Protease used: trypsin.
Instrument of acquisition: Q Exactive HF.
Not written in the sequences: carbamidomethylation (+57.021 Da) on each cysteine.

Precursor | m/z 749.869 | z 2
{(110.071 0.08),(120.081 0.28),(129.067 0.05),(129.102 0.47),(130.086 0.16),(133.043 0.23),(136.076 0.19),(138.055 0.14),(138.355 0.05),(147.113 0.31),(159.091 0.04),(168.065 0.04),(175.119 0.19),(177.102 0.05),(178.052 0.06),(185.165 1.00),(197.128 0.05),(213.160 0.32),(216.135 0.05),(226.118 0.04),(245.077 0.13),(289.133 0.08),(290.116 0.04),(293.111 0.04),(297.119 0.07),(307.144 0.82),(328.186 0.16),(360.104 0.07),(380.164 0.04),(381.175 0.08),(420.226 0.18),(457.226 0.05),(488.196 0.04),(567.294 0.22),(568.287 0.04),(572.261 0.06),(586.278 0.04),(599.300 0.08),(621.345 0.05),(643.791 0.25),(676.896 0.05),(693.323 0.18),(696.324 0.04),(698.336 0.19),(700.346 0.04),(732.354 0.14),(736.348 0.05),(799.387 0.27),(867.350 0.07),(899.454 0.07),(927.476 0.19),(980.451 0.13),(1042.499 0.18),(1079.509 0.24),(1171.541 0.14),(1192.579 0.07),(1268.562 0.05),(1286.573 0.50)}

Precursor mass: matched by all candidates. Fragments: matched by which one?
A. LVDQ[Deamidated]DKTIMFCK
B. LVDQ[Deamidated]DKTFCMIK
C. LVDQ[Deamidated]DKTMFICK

C, that is, LVDQ[Deamidated]DKTMFICK. A count of matched b and y ions gives 17 for A, 15 for B and 20 for C.

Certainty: near certain
Fragment assignments: 185.165 (a2); 307.144 (y2); 1286.573 (y10); 129.102 (y1-18); 213.160 (b2); 147.113 (y1); 120.081 (imm(F)); 799.387 (y6); 643.791 (y10^2); 1079.509 (b9); 133.043 (imm(C(cam))); 567.294 (y4); 698.336 (y5); 927.476 (y7); 1042.499 (y8); 420.226 (y3); 693.323 (y11^2); 130.086 (y1-17); 328.186 (b3); 1171.541 (y9); 245.077 (int. DQ[Deamidated]); 289.133 (y2-18); 1192.579 (b10); 360.104 (int. DQ[Deamidated]D); 572.261 (b5); 1268.562 (y10-18); 457.226 (b4); 700.346 (b6); 586.278 (y9^2); 290.116 (y2-17); 488.196 (int. DQ[Deamidated]DK); 380.164 (int. TMF)